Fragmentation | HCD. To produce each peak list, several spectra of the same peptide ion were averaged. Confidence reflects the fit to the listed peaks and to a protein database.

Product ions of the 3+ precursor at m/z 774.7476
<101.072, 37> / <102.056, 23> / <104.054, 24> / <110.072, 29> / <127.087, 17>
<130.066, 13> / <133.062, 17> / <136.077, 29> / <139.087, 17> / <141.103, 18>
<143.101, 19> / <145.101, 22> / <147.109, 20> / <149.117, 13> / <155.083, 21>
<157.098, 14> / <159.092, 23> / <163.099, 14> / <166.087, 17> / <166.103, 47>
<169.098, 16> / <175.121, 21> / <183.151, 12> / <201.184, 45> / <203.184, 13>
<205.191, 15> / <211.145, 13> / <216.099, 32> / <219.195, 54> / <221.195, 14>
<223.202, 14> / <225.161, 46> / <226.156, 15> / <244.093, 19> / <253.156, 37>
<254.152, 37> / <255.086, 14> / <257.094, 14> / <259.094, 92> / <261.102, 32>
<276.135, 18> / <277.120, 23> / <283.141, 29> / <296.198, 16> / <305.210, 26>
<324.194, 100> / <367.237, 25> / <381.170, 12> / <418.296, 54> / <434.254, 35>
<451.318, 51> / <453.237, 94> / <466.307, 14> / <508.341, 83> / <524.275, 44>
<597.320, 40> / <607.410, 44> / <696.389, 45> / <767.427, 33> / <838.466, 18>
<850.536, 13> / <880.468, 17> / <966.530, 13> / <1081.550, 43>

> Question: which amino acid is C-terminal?
Phenylalanine, F.

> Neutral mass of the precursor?
In daltons, 2321.221, from (m/z − 1.00728) × 3.

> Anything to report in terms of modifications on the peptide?
Yes, it bears an iTRAQ 8-plex tag on the N-terminus.

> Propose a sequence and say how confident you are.
[iTRAQ8plex]-EYVAAQDPANPGVLVLSQF [firm]

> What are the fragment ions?
| m/z | ion |
|---|---|
| 101.072 | imm Q |
| 102.056 | imm E |
| 136.077 | imm Y |
| 166.087 | y1 |
| 276.135 | y2-H2O |
| 277.120 | y2-NH3 |
| 305.210 | tag ion |
| 434.254 | b1 |
| 597.320 | b2 |
| 696.389 | b3 |
| 767.427 | b4 |
| 838.466 | b5 |
| 966.530 | b6 |
| 1081.550 | b7 |

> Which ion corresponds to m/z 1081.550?
m/z 1081.550 is identified as b7, representing the first 7 residues (EYVAAQD), charge 1+.

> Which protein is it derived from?
Trehalose-6-phosphate synthase (otsA, P31677), residues 370 to 388.

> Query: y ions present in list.
y1.